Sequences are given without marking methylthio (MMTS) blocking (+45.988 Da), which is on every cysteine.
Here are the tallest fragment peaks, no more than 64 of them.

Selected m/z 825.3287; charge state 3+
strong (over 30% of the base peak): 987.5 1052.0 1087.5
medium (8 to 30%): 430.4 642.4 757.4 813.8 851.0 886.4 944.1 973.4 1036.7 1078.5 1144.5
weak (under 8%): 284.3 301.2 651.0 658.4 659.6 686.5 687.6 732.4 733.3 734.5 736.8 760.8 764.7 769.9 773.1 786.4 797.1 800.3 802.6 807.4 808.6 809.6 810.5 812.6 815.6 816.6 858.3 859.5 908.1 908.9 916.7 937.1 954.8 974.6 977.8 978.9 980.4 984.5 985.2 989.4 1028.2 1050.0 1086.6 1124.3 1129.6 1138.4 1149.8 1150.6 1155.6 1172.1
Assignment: no peptide assigned
Precursor neutral mass: 2472.964 Da

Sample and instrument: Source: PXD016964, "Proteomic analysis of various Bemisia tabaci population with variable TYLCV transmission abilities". The sample analysed here came from Bemisia tabaci. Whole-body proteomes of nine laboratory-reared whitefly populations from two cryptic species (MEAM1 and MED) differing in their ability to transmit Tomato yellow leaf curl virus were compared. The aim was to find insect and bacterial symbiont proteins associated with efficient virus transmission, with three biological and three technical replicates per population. Conditions of this sample: material: whole adult insects; medium: cotton seedlings. The protein sample was treated with trypsin for digestion. Spectra from LTQ Orbitrap Velos. Fragments were measured at unit resolution, so match them within 0.5 m/z.